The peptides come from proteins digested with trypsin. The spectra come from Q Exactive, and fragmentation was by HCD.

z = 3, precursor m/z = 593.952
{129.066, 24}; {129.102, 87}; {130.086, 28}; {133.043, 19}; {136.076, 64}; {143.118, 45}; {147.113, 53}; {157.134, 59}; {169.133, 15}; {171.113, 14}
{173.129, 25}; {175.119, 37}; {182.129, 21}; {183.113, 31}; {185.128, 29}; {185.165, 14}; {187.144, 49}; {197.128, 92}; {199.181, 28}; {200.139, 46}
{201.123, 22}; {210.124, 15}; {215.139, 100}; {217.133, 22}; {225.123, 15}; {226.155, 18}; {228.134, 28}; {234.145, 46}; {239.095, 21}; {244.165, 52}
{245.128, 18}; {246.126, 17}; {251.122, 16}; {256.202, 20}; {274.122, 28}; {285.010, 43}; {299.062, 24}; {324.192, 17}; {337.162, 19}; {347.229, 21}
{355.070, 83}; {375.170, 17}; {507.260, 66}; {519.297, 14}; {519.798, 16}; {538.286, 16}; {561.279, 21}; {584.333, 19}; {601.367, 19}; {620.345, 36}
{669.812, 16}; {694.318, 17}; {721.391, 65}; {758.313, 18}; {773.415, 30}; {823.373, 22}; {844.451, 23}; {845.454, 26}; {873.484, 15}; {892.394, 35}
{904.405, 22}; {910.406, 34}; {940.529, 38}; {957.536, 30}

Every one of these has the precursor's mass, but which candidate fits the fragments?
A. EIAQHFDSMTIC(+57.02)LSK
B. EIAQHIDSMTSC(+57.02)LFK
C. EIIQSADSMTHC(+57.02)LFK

Best fit: A

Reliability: confident
Labelled peaks: a2+ (215.139) | y1-H2O+ (129.102) | y4+ (507.260) | y6+ (721.391) | y1+ (147.113) | y2+ (234.145) | y5+ (620.345) | b8-H2O+ (910.406) | y1-NH3+ (130.086) | b7-H2O+ (823.373) | y3+ (347.229) | b5-H2O+ (561.279) | imm. C(cam) (133.043) | internal AQH (337.162) | y4-H2O++ (245.128) | internal TIC(+57.02) (375.170) | y11++ (669.812) | b2-H2O+ (225.123)
Probable co-eluting peptide: QVLAGDIEALR [z=2] - y1+ (175.119) | b2+ (228.134) | y5+ (601.367) | y7+ (773.415) | y8+ (844.451) | y9+ (957.536)